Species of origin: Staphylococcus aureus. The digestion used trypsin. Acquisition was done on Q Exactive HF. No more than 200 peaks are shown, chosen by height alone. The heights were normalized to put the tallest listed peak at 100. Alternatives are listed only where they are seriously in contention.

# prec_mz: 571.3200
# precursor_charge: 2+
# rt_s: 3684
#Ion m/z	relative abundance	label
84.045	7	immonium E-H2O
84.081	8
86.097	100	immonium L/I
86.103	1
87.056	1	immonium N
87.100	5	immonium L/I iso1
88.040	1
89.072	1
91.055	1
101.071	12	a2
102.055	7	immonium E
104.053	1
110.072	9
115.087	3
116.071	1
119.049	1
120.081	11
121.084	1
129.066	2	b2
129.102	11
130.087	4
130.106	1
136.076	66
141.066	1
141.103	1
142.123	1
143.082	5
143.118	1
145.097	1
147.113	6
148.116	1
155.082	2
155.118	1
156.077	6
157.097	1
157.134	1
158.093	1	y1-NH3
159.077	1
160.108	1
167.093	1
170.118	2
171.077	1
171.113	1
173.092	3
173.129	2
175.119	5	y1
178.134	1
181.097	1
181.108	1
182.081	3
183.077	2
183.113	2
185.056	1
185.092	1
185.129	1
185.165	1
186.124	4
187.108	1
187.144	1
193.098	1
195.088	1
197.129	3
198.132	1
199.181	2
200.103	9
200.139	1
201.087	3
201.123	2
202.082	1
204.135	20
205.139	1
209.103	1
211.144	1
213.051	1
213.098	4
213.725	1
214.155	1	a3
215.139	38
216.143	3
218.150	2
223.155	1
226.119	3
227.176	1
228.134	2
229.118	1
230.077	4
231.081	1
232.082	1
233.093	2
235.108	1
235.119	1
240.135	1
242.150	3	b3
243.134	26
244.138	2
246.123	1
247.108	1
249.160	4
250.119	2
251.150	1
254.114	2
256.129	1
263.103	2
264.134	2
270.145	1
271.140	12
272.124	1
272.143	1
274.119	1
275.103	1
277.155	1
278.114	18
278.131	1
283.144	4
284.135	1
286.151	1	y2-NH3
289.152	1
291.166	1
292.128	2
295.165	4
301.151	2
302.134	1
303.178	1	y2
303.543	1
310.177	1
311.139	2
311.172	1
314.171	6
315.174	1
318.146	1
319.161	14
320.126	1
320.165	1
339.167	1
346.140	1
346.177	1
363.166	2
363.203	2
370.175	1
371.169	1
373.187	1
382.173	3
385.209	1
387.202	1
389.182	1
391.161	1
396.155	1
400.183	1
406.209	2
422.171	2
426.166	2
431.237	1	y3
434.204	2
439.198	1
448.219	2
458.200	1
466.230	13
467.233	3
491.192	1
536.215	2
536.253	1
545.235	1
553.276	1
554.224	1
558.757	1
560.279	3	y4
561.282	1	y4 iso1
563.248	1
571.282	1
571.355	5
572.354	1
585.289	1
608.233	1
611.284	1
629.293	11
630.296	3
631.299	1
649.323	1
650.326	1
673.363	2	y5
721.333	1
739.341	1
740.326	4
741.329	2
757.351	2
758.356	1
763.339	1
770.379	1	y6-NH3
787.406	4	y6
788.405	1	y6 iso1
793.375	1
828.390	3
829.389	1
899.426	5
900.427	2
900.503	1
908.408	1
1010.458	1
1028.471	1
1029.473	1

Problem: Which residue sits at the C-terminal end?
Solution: R = arginine.

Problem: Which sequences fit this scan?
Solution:
* AGIINIEQQR	99%
Apparently also in the isolation window: IEAAQYFDGK/2 at m/z 571.28, with y1 147.113, y2 204.135, b2 243.134, b3 314.171, y3 319.161, b4 385.209, y4 466.230, y5 629.293, y6 757.351, y7 828.390, y8 899.426, y9 1028.471